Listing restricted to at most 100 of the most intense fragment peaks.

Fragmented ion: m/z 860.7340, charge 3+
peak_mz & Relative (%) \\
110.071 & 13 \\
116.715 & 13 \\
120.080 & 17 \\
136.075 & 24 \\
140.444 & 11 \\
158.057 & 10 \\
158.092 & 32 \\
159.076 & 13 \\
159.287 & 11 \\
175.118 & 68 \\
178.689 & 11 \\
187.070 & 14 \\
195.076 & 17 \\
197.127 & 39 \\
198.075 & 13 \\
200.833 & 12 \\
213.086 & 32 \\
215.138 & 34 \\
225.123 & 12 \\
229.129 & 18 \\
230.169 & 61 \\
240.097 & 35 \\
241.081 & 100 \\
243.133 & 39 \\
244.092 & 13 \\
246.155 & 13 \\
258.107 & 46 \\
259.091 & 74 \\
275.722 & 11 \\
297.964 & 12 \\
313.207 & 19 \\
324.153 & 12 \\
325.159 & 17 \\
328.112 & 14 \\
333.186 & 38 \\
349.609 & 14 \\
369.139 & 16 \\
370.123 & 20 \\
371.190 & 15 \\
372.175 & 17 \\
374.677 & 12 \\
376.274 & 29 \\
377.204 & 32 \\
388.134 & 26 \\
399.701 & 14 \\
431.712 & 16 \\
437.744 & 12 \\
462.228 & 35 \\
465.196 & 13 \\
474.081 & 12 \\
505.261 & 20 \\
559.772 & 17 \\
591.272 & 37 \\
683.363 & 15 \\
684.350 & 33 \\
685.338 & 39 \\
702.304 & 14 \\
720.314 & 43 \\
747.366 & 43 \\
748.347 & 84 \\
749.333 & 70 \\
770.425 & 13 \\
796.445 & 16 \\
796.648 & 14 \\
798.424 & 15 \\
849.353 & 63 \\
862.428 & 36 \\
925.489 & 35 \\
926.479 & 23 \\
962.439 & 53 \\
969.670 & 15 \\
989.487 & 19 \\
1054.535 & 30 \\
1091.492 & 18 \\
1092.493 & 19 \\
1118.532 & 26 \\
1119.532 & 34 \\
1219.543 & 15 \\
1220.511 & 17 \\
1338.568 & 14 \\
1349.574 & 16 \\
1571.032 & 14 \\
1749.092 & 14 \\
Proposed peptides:
  [+229.1629]-M[+15.9949]QQN[+0.9840]IQELEEQ[+0.9840]LEEEESAR (prob. 0.75)
  [+229.1629]-M[+15.9949]QQ[+0.9840]NIQELEEQ[+0.9840]LEEEESAR (prob. 0.20)
The doubt is over which residue is modified.
Species: Homo sapiens
Precursor neutral mass: 2579.180 Da
Peaks accounted for (top candidate): 175.118 y1, 246.155 y2, 333.186 y3, 462.228 y4, 591.272 y5, 720.314 y6, 849.353 y7, 962.439 y8, 1349.574 y11, 377.204 b1, 505.261 b2, 748.347 b4, 989.487 b6, 1118.532 b7, 158.092 y1-17, 229.129 y2-17, 702.304 y6-18, 684.350 b4-64, 925.489 b6-64, 1054.535 b7-64, 370.123 internal EEQ[+0.9840]-18, 371.190 internal IQE, 372.175 internal ELE, 388.134 internal EEQ[+0.9840], 230.169 whole tag, 1119.532 b7 isotope

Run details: The sample analysed here came from Homo sapiens. The sample: strain: HuCCT1; material: biliary tract cancer cells; extract: whole proteome. The protease used was trypsin. The measurements were made on Q Exactive.